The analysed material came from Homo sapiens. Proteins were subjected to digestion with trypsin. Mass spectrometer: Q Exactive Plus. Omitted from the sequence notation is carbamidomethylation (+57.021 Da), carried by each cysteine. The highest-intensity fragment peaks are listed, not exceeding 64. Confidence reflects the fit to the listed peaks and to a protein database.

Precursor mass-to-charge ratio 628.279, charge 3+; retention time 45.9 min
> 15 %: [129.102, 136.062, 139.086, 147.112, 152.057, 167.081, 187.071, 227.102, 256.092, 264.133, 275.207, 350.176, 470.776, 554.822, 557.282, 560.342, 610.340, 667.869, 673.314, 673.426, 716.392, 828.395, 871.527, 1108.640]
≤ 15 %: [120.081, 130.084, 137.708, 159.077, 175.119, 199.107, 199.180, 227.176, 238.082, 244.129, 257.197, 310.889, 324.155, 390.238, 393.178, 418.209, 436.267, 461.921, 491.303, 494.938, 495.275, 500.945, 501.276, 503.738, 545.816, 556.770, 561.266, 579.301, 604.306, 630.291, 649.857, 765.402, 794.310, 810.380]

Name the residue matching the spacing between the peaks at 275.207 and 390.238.
A gap of 115.031 fits aspartate (D), residue mass 115.027.

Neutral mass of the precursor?
First m/z − 1.00728, then × 3: 1881.815 Da.

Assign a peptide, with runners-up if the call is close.
DAS[Phospho]PPEPAS[Phospho]PTIGLDKK
Confidence in the match: 0.99
Runners-up: n/a

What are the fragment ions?
y1 (147.112); y2 (275.207); y3 (390.238); y5 (560.342); y6 (673.426); y8 (871.527); y8 2+ (436.267); b2 (187.071); y1-H2O (129.102); y1-NH3 (130.084); y2-H2O (257.197); y9-H3PO4 2+ (470.776); y11-H3PO4 (1108.640); y11-H3PO4 2+ (554.822); y13-H3PO4 2+ (667.869); y14-H3PO4 2+ (716.392); b3-H3PO4 (256.092); a2 (159.077); int. PT (199.107); int. PE (227.102); int. DK (244.129); int. PPE (324.155)

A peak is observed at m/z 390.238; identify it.
m/z 390.238 is assigned as y3, that is, the last 3 residues (DKK), charge 1+.

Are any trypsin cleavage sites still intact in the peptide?
The number of missed sites is 1: after K16.

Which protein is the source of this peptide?
Sterile alpha motif domain-containing protein 14 (SAMD14, Q8IZD0), residues 171 to 187.